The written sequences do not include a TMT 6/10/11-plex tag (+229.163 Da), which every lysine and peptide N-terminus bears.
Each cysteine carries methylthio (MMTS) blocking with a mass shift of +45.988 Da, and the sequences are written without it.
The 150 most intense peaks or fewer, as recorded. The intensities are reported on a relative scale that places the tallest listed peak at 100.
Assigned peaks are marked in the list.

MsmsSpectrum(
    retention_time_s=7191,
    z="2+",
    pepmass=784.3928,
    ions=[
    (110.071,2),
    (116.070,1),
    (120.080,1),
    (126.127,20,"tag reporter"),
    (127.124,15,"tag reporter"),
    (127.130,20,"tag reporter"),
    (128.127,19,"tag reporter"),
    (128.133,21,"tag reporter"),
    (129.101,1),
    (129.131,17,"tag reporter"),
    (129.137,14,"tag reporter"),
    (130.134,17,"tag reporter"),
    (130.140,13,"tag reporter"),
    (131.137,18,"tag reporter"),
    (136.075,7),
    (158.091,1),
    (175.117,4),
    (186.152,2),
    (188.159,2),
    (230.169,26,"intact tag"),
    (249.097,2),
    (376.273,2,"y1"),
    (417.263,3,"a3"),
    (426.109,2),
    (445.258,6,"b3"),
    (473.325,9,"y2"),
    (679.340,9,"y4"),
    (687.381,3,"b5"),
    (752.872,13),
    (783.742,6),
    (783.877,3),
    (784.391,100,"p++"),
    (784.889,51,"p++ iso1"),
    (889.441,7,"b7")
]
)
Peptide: AGSLESDGCPK
Posterior probability: 99%
Calculated monoisotopic mass: 1566.7788 Da | Intensity explained: 89% | Bonds covered: 5 of 10 | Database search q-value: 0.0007 | Taxon: Rattus norvegicus | Observed mass: 1566.771 Da | Residues whose order the peaks leave open: A1-S3, L4-E5, S6-D7, G8-C9

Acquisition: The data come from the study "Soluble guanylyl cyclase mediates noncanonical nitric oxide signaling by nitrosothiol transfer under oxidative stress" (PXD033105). Species in the dataset: Mus musculus and Rattus norvegicus. Proteins were proteolysed with trypsin. MS used: Q Exactive HF.